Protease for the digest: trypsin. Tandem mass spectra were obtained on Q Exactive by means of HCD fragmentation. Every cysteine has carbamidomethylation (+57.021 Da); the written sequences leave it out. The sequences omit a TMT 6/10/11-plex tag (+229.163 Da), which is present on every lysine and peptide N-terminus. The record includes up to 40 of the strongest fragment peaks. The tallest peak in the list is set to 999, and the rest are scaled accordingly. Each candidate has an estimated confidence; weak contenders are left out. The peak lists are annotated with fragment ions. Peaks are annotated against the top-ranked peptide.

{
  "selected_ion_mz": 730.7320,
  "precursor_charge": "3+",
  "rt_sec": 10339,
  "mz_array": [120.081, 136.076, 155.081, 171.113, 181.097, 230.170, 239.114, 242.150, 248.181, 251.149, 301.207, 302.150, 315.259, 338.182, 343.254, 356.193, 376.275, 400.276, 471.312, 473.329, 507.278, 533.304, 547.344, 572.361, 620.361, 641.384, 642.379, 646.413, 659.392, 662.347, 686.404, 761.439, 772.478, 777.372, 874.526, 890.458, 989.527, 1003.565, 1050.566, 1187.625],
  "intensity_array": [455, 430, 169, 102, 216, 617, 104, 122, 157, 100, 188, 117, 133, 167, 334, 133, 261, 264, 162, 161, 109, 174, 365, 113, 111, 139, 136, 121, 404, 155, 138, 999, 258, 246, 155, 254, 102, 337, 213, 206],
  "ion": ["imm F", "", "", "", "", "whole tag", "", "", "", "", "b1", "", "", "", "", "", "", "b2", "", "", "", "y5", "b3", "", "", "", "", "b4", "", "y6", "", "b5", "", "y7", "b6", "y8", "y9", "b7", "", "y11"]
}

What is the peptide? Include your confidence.
AVFVDLEPTVIDEVRTGT - 0.99

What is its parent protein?
Tubulin alpha-1A chain (TUBA1A, Q71U36), residues 65 to 82 (shared; other genes: 2).